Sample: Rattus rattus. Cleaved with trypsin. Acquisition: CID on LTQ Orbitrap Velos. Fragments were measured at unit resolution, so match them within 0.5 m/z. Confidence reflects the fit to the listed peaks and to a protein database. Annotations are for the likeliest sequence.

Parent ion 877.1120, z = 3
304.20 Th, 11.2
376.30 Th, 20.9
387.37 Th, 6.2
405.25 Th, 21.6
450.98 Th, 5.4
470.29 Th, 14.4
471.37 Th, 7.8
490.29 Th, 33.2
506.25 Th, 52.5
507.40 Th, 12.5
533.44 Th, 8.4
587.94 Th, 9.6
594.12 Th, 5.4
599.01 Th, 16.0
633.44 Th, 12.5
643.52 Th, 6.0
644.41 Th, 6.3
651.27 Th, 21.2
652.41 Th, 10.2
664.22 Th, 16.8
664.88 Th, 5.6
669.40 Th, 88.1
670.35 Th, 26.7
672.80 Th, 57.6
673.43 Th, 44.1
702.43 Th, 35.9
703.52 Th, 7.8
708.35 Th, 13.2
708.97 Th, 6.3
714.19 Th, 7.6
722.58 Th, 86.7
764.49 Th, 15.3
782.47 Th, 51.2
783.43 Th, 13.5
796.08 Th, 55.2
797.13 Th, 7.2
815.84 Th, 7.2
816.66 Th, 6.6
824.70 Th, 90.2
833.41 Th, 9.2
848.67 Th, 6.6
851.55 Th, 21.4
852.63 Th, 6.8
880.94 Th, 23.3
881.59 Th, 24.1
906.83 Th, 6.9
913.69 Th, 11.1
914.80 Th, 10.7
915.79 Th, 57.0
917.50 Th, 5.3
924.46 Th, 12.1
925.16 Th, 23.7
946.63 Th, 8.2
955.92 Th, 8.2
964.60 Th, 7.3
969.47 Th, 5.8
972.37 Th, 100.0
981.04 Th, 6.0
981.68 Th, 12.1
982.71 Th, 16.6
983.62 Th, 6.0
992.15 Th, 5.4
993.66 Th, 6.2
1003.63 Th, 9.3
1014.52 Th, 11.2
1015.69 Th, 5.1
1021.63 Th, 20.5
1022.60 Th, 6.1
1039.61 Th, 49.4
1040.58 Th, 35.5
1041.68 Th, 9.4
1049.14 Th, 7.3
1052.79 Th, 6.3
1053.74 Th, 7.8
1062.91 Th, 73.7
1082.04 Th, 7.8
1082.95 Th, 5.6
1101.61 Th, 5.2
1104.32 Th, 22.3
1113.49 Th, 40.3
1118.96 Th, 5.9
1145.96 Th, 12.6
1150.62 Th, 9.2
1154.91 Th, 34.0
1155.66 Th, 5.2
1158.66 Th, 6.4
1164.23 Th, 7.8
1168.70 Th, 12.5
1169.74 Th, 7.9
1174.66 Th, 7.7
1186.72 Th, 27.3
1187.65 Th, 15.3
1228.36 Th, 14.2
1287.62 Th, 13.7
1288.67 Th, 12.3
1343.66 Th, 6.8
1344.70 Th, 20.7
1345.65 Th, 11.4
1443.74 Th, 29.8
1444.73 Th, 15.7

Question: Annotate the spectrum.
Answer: 304.20 is y2+ +ER, 405.25 is y3+ +T, 506.25 is y4+ +T, 669.40 is y5+ +Y, 782.47 is y6+ +L, 982.71 is y8+ +LS, 1039.61 is y9+ +G, 1186.72 is y10+ +F, 594.12 is y10++, 643.52 is y11++ +V, 376.30 is b1+ +[iTRAQ8plex]-A, 490.29 is b2+ +N, 702.43 is b4+ +PD, 1014.52 is b7+ +PNT, 1174.66 is b8+ +C[Carbamidomethyl], 1287.62 is b9+ +L, 1344.70 is b10+ +G, 672.80 is b10++, 1443.74 is b11+ +V, 722.58 is b11++, 796.08 is b12++ +F, 824.70 is b13++ +G, 880.94 is b14++ +L, 924.46 is b15++ +S, 981.04 is b16++ +L, 1062.91 is b17++ +Y, 1113.49 is b18++ +T, 1228.36 is b20++ +TE, 651.27 is y5-H2O+, 764.49 is y6-H2O+, 851.55 is y7-H2O+, 1021.63 is y9-H2O+, 1168.70 is y10-H2O+, 1053.74 is b17-H2O++, 1104.32 is b18-H2O++, 1154.91 is b19-H2O++, 915.79 is y16++ or b15-H2O++, 507.40 is y4+ isotope, 652.41 is y5-H2O+ isotope, 670.35 is y5+ isotope, 703.52 is b4+ isotope, 783.43 is y6+ isotope, 852.63 is y7-H2O+ isotope, 983.62 is y8+ isotope, 1015.69 is b7+ isotope, 1040.58 is y9+ isotope, 1169.74 is y10-H2O+ isotope, 1187.65 is y10+ isotope, 1288.67 is b9+ isotope, 1345.65 is b10+ isotope, 1444.73 is b11+ isotope

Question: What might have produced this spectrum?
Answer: [iTRAQ8plex]-ANPDPNTC[Carbamidomethyl]LGVFGLSLYTTER
Conf.: 99%
Also possible: none close

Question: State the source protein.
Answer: Transformer 2 alpha (Tra2a, A0A8J8Y9E0, Rattus norvegicus), residues 138 to 158; number of other genes with the same peptide: 1.

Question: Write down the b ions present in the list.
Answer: b1, b2, b4, b7, b8, b9, b10, b11, b12, b13, b14, b15, b16, b17, b18 and b20.